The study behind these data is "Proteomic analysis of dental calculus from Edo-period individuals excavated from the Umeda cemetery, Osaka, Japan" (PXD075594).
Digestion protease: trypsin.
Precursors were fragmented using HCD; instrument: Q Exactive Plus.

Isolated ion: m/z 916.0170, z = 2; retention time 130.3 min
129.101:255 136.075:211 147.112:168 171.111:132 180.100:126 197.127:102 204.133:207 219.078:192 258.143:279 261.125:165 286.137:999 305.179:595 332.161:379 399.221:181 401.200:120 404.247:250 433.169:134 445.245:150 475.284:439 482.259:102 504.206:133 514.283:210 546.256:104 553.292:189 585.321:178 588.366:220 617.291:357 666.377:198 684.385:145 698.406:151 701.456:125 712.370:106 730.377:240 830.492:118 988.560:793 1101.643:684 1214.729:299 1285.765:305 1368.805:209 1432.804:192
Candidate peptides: {"DGIIM(+15.99)ALLASEIIAVTGK": 0.99}
Mods: oxidation on M5
Explained intensity: 86%
Bonds covered: 14 of 17
Precursor neutral mass: 1830.019 Da
Labelled peaks:
129.101 255 y1-H2O+
136.075 211 unassigned
147.112 168 y1+
171.111 132 int GI
180.100 126 unassigned
197.127 102 unassigned
204.133 207 y2+
219.078 192 int M(+15.99)A
258.143 279 a3+
261.125 165 int IM(+15.99)
286.137 999 b3+
305.179 595 y3+
332.161 379 int IM(+15.99)A
399.221 181 b4+
401.200 120 int LASE
404.247 250 y4+
433.169 134 unassigned
445.245 150 int IIM(+15.99)A
475.284 439 y5+
482.259 102 b5-CH4SO+
504.206 133 unassigned
514.283 210 unassigned
546.256 104 b5+
553.292 189 b6-CH4SO+
585.321 178 unassigned
588.366 220 y6+
617.291 357 b6+
666.377 198 b7-CH4SO+
684.385 145 unassigned
698.406 151 unassigned
701.456 125 y7+
712.370 106 b7-H2O+
730.377 240 b7+
830.492 118 y8+
988.560 793 y10+
1101.643 684 y11+
1214.729 299 y12+
1285.765 305 y13+
1368.805 209 y14-CH4SO+
1432.804 192 y14+